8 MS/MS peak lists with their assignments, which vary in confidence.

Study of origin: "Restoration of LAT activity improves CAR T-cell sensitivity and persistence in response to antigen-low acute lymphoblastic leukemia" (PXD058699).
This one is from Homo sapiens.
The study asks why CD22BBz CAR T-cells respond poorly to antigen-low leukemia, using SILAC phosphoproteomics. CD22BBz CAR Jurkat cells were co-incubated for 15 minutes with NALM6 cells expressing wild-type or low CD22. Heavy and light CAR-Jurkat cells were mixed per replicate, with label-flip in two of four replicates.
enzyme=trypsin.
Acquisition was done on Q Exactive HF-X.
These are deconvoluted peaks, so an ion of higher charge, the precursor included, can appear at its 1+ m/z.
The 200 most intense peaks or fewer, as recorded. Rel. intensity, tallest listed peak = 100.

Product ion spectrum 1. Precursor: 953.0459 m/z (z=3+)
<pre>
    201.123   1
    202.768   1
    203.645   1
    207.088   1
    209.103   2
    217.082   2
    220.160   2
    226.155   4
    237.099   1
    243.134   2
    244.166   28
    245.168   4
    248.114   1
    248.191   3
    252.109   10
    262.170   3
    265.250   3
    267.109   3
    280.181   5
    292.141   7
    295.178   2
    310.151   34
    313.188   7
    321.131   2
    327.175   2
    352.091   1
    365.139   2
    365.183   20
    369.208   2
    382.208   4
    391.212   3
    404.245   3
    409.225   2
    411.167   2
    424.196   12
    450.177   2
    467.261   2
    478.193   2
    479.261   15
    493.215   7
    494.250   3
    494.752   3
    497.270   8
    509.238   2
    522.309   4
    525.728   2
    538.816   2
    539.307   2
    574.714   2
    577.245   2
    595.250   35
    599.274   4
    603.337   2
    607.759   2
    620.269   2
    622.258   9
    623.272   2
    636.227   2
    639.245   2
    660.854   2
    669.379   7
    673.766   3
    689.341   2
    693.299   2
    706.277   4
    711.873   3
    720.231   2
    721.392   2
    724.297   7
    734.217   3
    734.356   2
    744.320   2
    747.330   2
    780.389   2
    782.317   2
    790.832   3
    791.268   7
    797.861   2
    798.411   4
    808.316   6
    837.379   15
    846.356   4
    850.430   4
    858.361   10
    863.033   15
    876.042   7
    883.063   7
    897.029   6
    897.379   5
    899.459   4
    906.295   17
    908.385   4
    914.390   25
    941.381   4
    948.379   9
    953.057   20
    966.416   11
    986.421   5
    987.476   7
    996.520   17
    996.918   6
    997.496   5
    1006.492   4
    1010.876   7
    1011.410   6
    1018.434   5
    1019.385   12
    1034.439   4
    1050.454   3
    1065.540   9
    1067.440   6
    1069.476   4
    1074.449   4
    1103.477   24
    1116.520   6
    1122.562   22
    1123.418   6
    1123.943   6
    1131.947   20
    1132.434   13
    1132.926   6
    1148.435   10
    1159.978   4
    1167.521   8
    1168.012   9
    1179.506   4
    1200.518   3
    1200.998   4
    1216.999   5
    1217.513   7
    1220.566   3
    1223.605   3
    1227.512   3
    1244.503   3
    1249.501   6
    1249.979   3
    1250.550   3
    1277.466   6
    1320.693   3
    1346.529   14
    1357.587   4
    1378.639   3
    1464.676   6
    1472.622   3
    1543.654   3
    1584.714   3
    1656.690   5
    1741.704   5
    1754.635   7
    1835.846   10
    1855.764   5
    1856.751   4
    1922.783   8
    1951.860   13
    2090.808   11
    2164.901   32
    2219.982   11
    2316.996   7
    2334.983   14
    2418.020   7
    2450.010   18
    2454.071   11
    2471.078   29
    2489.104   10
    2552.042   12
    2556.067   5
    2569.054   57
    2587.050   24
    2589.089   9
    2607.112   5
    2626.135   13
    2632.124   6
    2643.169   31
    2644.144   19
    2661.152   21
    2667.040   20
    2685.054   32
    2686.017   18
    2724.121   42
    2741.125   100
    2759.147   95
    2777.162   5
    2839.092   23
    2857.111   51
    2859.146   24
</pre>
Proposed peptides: {"TAHNS[Phospho]EADLEESFNEHELEPSS[Phospho]PK": "95%"}
Fragment assignments: 226.155 y2-H2O | 244.166 y2 | 245.168 y2 13C | 292.141 b3-H2O | 310.151 b3 | 313.188 y3-H3PO4 | 352.091 internal-PSS[Phospho] | 411.167 y3 | 424.196 b4 | 478.193 internal-ESFN | 493.215 b5-H3PO4 | 497.270 y5-H3PO4 | 509.238 internal-EHEL | 525.728 b10-H3PO4^2 | 574.714 b10^2 | 577.245 y5-H2O | 595.250 y5 | 607.759 y10-H2O^2 | 622.258 b6-H3PO4 | 639.245 b11^2 | 693.299 b7-H3PO4 | 706.277 y6-H2O | 720.231 b6 | 724.297 y6 | 747.330 y12^2 | 782.317 y13-NH3^2 | 790.832 y13^2 | 791.268 b7 | 808.316 b8-H3PO4 | 837.379 y7 | 846.356 y14-H2O^2 | 897.379 b16-H3PO4^2 | 906.295 b8 | 966.416 y8 | 1010.876 b17^2 | 1018.434 b18-H3PO4^2 | 1019.385 b9 | 1050.454 b10-H3PO4 | 1067.440 b18^2 | 1103.477 y9 | 1123.418 b19-NH3^2 | 1131.947 b19^2 | 1148.435 b10 | 1179.506 b11-H3PO4 | 1277.466 b11 | 1656.690 b15-H3PO4 | 1754.635 b15 | 1922.783 b17-H3PO4 | 1951.860 y16 | 2164.901 b19-H3PO4 | 2450.010 y21-H3PO4 | 2587.050 y22-H3PO4 | 2667.040 y22-H2O | 2685.054 y22

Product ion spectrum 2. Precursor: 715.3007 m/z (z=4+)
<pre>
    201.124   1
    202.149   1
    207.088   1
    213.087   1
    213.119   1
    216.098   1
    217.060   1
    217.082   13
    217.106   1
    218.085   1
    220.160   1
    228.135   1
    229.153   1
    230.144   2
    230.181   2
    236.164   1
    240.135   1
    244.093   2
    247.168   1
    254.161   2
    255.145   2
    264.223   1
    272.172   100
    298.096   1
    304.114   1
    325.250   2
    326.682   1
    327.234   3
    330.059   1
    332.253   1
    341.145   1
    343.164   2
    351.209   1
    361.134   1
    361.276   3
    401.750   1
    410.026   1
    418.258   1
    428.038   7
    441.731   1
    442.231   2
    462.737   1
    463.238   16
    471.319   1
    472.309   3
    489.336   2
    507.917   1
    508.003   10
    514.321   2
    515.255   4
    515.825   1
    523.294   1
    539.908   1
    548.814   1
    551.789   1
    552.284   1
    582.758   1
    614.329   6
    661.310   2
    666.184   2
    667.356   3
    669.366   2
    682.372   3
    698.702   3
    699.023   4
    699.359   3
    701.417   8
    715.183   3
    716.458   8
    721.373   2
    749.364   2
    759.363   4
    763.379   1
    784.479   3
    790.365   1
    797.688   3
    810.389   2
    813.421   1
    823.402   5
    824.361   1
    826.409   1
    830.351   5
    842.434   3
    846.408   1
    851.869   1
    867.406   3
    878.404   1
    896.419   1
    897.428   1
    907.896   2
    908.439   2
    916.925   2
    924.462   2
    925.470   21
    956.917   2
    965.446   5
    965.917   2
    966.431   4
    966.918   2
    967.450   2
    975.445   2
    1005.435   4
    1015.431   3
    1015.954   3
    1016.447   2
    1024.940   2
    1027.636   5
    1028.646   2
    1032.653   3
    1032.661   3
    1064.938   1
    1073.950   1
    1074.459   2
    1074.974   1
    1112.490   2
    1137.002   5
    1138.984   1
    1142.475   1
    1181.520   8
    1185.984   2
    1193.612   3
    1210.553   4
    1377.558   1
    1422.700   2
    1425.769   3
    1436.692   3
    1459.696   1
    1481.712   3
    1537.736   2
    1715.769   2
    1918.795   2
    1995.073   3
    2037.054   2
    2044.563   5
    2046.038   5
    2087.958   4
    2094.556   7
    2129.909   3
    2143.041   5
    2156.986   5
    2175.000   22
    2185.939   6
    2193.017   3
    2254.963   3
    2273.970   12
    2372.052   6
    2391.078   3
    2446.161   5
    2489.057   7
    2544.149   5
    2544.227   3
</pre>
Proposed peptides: {"SESGTDLREHS[Phospho]PSES[Phospho]EKEVVGADPR": "40%", "SESGTDLREHS[Phospho]PS[Phospho]ESEKEVVGADPR": "35%", "SESGTDLREHSPS[Phospho]ES[Phospho]EKEVVGADPR": "5%"}
Fragment assignments for the leading candidate: 217.082 b2 | 218.085 b2 13C | 228.135 internal-VGA | 244.093 internal-GAD | 254.161 y2-H2O | 255.145 y2-NH3 | 272.172 y2 | 304.114 b3 | 341.145 internal-GADP | 343.164 internal-VGAD | 361.134 b4 | 515.255 y5 | 614.329 y6 | 790.365 y14^2 | 842.434 y8 | 846.408 b8 | 975.445 b9 | 1073.950 b19-H3PO4^2 | 1074.459 b19-H3PO4^2 13C | 1112.490 b10 | 1181.520 b11-H3PO4 | 1377.558 y24-NH3^2 | 1481.712 y14-H3PO4 | 1918.795 b17-H3PO4 | 2489.057 b23-H3PO4 | 2544.149 y23-H3PO4

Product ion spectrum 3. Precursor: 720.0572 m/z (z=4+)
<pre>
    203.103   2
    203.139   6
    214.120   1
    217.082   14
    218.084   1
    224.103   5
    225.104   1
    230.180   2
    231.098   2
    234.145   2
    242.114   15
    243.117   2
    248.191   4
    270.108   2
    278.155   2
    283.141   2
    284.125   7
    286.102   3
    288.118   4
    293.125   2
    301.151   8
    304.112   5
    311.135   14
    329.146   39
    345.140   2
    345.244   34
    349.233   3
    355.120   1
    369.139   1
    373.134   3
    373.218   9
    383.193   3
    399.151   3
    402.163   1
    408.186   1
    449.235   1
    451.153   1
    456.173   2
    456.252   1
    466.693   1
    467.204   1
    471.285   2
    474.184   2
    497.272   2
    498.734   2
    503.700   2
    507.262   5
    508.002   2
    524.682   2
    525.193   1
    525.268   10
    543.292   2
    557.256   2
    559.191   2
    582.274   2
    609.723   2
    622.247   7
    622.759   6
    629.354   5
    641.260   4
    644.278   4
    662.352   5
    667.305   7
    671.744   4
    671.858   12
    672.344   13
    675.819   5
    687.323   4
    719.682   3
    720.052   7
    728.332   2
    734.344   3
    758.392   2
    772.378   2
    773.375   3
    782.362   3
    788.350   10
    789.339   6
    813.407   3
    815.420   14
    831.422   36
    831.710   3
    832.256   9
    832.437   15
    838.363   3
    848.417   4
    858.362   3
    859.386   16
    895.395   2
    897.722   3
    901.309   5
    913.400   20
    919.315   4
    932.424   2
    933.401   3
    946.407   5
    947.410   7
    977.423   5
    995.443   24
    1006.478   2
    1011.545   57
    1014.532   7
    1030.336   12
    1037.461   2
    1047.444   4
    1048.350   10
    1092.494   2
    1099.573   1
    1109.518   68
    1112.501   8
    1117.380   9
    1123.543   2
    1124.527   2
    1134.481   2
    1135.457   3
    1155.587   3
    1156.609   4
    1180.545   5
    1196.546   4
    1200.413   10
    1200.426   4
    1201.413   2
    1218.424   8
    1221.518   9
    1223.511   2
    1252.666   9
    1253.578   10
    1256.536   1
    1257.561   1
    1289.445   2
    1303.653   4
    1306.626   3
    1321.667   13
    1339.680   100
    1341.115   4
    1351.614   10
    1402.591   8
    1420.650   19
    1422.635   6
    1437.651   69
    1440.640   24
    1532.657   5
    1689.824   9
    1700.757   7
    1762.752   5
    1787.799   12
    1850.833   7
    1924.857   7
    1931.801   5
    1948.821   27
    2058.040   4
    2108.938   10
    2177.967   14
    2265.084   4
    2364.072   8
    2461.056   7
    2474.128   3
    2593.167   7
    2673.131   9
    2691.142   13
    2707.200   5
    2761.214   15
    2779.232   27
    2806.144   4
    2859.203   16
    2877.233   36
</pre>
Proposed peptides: {"ADTEGKS[Phospho]PSHSSSNRPFT[Phospho]PPTSTGGSK": "30%", "ADTEGKS[Phospho]PSHSS[Phospho]SNRPFTPPTSTGGSK": "20%", "ADTEGKS[Phospho]PSHSSS[Phospho]NRPFTPPTSTGGSK": "20%", "ADTEGKS[Phospho]PSHS[Phospho]SSNRPFTPPTSTGGSK": "10%"}
Fragment assignments for the leading candidate: 234.145 y2 | 270.108 b3-H2O | 288.118 b3 | 293.125 b6-NH3^2 | 399.151 b4-H2O | 449.235 y5 | 456.173 b5-H2O | 474.184 b5 | 813.407 y9-H2O | 831.422 y9 | 897.722 y25^3 | 933.401 b17^2 | 1689.824 y17-H3PO4 | 1700.757 y16 | 1787.799 y17 | 1924.857 y18 | 1948.821 b18-H3PO4 | 2108.938 y20 | 2177.967 y21-H3PO4 | 2461.056 y23 | 2593.167 y25-H3PO4 | 2673.131 y25-H2O | 2691.142 y25 | 2806.144 y26

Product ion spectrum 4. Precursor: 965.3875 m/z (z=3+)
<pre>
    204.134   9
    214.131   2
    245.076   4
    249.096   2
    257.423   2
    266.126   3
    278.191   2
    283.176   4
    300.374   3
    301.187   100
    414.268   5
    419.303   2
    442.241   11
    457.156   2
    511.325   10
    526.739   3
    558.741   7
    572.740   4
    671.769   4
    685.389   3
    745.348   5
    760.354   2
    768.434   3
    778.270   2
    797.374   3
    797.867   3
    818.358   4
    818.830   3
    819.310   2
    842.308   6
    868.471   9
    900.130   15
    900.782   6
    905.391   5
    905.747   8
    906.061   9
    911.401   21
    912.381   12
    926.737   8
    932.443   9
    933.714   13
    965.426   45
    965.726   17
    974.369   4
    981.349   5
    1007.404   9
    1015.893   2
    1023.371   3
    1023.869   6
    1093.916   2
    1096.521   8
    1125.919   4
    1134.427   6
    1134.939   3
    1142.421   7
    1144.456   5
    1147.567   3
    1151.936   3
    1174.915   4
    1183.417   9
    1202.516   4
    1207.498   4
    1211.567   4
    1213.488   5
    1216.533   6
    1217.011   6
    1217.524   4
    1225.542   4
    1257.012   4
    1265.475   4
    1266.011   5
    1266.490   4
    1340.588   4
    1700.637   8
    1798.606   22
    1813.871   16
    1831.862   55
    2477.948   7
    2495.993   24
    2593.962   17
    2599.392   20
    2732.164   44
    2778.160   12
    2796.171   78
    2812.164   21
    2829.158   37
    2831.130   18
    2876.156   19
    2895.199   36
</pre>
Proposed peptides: {"GRLDSSEM[Oxidation]DHS[Phospho]ENEDYTM[Oxidation]SSPLPGK": "99%"}
Fragment assignments: 204.134 y2 | 214.131 b2 | 283.176 y3-H2O | 301.187 y3 | 414.268 y4 | 442.241 b4 | 511.325 y5 | 572.740 b10^2 | 671.769 b12-H3PO4^2 | 685.389 y7 | 745.348 b7 | 842.308 b14^2 | 981.349 b16^2 | 1007.404 b9 | 1023.371 b17-NH3^2 | 1023.869 b17-NH3^2 13C | 1096.521 y10 | 1144.456 b10 | 1147.567 y11-CH4SO | 1174.915 y20-NH3^2 | 1183.417 b20-H2O^2 | 1211.567 y11 | 1213.488 b11-H3PO4 | 1340.588 y12 | 1700.637 b15-H3PO4 | 1798.606 b15 | 2495.993 b22-H3PO4 | 2593.962 b22

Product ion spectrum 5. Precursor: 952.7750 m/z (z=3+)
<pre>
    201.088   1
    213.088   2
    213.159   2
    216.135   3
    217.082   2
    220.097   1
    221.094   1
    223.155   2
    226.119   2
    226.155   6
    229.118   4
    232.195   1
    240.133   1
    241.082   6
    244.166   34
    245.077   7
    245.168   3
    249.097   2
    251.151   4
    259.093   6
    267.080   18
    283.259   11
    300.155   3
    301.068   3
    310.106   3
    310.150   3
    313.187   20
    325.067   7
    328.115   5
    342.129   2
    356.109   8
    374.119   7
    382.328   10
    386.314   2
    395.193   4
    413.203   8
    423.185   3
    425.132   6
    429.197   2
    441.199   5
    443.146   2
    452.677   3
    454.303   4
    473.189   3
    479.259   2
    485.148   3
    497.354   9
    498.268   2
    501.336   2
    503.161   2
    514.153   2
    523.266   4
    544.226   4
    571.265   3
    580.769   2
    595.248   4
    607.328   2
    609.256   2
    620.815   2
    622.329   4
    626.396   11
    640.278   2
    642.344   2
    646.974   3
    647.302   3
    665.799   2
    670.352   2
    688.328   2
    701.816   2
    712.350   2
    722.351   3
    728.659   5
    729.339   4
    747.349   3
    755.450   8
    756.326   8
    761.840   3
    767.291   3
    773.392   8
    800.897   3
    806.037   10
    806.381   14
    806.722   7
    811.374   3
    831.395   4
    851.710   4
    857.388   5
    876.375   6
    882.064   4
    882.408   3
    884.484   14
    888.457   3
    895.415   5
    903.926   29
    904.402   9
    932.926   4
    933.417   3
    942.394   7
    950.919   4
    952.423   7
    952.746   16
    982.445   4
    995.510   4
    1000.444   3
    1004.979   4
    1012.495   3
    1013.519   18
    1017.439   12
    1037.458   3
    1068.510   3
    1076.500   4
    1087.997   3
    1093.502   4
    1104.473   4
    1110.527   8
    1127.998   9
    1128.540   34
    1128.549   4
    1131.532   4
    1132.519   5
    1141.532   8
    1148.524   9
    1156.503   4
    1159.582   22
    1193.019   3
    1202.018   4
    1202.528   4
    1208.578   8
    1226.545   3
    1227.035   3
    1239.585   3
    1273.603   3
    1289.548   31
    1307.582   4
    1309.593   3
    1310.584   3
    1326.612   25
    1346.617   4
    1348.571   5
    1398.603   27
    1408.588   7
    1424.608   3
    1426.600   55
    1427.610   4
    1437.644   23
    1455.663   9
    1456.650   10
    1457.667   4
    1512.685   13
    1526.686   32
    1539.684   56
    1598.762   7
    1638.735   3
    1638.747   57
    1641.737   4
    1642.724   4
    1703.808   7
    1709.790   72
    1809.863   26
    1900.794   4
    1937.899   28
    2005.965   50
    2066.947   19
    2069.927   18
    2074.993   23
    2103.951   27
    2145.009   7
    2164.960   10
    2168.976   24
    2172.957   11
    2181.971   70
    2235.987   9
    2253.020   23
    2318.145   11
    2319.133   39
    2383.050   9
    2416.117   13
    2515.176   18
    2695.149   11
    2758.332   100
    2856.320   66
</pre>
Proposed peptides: {"[Gln->pyro-Glu]-QESIPSKPS[Phospho]QDRPPSSSLEEC[Carbamidomethyl]PIPK": "50%", "[Gln->pyro-Glu]-QESIPSKPSQDRPPSSS[Phospho]LEEC[Carbamidomethyl]PIPK": "15%", "[Gln->pyro-Glu]-QESIPSKPSQDRPPSS[Phospho]SLEEC[Carbamidomethyl]PIPK": "10%", "[Gln->pyro-Glu]-QESIPS[Phospho]KPSQDRPPSSSLEEC[Carbamidomethyl]PIPK": "10%"}
Fragment assignments for the leading candidate: 213.088 a2 | 226.155 y2-H2O | 241.082 b2 | 244.166 y2 | 245.168 y2 13C | 310.106 b3-H2O | 328.115 b3 | 413.203 a4 | 423.185 b4-H2O | 441.199 b4 | 454.303 y4 | 712.350 y13-NH3^2 | 1017.439 b9 | 1159.582 y10 | 1193.019 b21-H2O^2 | 1202.018 b21^2 | 1202.528 b21^2 13C | 1208.578 y21^2 | 1326.612 y12-NH3 | 1346.617 b24-H2O^2 | 1398.603 b12-H2O | 2005.965 y18-H3PO4 | 2103.951 y18 | 2145.009 b20-H3PO4 | 2318.145 y21-H3PO4 | 2416.117 y21 | 2515.176 b23-H3PO4 | 2856.320 precursor

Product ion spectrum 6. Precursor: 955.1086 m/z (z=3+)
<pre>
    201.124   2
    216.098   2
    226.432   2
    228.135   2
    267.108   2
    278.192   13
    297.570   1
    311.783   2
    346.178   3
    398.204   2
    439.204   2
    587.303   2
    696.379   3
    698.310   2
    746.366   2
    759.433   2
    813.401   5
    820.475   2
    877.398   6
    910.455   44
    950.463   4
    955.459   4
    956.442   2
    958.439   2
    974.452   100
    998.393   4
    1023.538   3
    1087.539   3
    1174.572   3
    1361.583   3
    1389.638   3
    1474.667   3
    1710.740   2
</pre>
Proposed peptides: {"LSYPPHSVS[Phospho]PTDINTSLPPM[Oxidation]SSFHR": "65%", "LSYPPHS[Phospho]VSPTDINTSLPPM[Oxidation]SSFHR": "15%"}
Fragment assignments for the leading candidate: 201.124 b2 | 216.098 internal-NT | 228.135 internal-IN | 346.178 b3-H2O | 439.204 y7^2 | 813.401 y7-CH4SO | 877.398 y7 | 910.455 y8-CH4SO | 974.452 y8 | 1023.538 y9-CH4SO | 1087.539 y9 | 1174.572 y10 | 1361.583 b12 | 1474.667 b13

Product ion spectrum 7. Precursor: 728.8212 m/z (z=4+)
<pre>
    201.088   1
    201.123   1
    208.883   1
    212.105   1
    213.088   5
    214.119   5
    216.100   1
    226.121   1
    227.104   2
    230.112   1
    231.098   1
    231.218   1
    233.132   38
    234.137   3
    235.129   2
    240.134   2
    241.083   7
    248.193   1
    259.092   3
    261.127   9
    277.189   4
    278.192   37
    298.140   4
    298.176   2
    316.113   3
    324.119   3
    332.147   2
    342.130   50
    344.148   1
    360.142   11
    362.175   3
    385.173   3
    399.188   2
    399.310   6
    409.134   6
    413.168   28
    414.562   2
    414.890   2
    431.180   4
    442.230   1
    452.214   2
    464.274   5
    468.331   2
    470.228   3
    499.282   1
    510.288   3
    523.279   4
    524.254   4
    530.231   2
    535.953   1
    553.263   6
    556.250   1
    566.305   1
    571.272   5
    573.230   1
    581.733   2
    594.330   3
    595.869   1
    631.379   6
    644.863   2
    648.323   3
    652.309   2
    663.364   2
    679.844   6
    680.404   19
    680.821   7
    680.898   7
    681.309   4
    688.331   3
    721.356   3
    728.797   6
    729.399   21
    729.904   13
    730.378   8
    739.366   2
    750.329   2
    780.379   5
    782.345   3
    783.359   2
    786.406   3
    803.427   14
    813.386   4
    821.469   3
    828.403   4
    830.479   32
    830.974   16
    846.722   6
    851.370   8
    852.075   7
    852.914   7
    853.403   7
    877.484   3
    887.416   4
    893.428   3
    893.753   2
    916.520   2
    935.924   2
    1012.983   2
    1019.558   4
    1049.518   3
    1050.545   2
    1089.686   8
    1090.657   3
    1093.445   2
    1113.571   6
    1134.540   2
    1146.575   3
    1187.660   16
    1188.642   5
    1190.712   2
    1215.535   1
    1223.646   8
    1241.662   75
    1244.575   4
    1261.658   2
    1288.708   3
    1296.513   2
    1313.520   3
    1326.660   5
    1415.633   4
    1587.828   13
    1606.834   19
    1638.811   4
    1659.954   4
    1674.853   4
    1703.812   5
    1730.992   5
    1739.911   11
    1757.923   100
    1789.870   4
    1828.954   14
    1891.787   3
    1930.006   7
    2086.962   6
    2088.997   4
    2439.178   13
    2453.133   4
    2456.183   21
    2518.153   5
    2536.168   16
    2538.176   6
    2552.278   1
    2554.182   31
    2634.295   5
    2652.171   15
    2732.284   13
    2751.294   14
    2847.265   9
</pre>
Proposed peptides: {"M[Oxidation]ITNSLNHDS[Phospho]PPST[Phospho]PPRRPDTSTSK": "30%", "M[Oxidation]ITNS[Phospho]LNHDSPPST[Phospho]PPRRPDTSTSK": "15%", "M[Oxidation]ITNSLNHDS[Phospho]PPS[Phospho]TPPRRPDTSTSK": "10%"}
Fragment assignments for the leading candidate: 233.132 a2 | 234.137 a2 13C | 261.127 b2 | 298.176 b3-CH4SO | 362.175 b3 | 414.562 y11^3 | 523.279 y5 | 556.250 b10-H3PO4^2 | 803.427 y15-H3PO4^2 | 1223.646 y11-H2O | 1241.662 y11 | 1703.812 y15 | 2453.133 y22-H3PO4 | 2554.182 y23-H3PO4 | 2652.171 y23

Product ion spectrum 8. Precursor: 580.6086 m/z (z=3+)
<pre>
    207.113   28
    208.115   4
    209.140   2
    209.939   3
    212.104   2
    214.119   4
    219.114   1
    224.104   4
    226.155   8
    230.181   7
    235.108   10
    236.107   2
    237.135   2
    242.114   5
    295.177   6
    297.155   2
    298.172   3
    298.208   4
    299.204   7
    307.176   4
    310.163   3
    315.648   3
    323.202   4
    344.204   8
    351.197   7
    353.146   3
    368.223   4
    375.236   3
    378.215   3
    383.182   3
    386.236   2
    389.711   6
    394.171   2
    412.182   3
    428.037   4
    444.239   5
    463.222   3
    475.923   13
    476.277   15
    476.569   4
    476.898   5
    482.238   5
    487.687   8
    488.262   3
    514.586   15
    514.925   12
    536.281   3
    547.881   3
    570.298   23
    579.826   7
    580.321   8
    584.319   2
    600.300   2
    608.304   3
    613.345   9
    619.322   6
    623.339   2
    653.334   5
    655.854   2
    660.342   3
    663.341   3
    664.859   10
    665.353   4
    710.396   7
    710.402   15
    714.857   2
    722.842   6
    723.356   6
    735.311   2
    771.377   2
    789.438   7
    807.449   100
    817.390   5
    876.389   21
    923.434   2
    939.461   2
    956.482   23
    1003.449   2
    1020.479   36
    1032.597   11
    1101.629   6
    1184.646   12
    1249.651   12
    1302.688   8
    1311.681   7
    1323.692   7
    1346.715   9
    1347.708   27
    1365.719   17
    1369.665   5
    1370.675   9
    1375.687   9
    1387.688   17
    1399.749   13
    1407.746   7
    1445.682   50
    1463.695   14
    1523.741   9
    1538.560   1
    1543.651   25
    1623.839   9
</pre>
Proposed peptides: {"[Gln->pyro-Glu]-QSPGSTS[Phospho]PKPPHTLSR": "98%"}
Fragment assignments: 224.104 internal-SPG-H2O | 242.114 internal-SPG | 298.172 y5-H2O^2 | 307.176 y5^2 | 353.146 b4 | 375.236 y3 | 476.277 y4 | 482.238 y13^3 | 514.586 y14^3 | 514.925 y14^3 13C | 536.281 internal-PHTLS | 600.300 y10^2 | 613.345 y5 | 710.396 y6 | 722.842 y13^2 | 771.377 y14^2 | 789.438 y7-H2O | 807.449 y7 | 1032.597 y9 | 1101.629 y10-H3PO4 | 1346.715 y13-H3PO4 | 1369.665 y12-H2O | 1387.688 y12 | 1523.741 y14-H2O